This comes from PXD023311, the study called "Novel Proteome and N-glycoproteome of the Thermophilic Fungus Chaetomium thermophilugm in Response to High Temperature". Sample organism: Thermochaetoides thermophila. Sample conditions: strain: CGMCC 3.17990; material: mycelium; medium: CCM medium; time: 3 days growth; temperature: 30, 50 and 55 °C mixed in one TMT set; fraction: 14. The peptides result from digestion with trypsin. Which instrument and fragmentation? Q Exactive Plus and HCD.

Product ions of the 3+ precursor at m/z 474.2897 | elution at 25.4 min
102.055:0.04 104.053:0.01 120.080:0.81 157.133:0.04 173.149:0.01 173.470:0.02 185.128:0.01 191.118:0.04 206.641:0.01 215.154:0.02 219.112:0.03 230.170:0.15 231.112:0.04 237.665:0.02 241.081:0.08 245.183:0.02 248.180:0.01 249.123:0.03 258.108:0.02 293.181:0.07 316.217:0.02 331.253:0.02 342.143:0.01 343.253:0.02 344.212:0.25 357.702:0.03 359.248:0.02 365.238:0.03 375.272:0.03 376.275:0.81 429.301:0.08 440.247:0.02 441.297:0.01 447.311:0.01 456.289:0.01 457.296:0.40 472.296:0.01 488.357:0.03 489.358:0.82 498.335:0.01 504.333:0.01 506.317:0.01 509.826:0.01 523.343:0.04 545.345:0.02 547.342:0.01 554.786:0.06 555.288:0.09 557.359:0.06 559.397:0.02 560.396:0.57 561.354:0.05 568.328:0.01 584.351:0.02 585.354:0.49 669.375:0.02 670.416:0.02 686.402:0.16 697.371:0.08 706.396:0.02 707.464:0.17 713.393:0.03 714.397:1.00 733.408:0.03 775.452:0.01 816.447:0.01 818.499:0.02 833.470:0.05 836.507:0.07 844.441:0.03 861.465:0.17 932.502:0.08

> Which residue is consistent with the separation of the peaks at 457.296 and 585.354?
Delta = 128.058; match: glutamine (Q) (residue mass 128.059).

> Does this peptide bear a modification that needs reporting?
Yes, as follows: a TMT 6/10/11-plex tag on the N-terminus and a TMT 6/10/11-plex tag on K8.

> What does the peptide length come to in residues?
Its length is 8 residues.

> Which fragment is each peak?
376.275 -> y1, 489.358 -> y2, 245.183 -> y2(2+), 560.396 -> y3, 707.464 -> y4, 836.507 -> y5, 344.212 -> b1, 457.296 -> b2, 585.354 -> b3, 714.397 -> b4, 861.465 -> b5, 932.502 -> b6, 359.248 -> y1-NH3, 818.499 -> y5-H2O, 568.328 -> b3-NH3, 697.371 -> b4-NH3, 844.441 -> b5-NH3, 316.217 -> a1, 429.301 -> a2, 557.359 -> a3, 686.402 -> a4, 833.470 -> a5, 157.133 -> int. AL-CO, 185.128 -> int. AL, 191.118 -> int. FA-CO, 219.112 -> int. FA, 258.108 -> int. QE, 102.055 -> E immonium, 120.080 -> F immonium, 230.170 -> tag ion

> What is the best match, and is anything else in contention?
[TMT6plex]-NLQEFALK[TMT6plex]
Estimated confidence: 0.99

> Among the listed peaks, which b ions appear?
b1, b2, b3, b4, b5 and b6.

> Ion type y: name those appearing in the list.
y1, y2, y3, y4 and y5.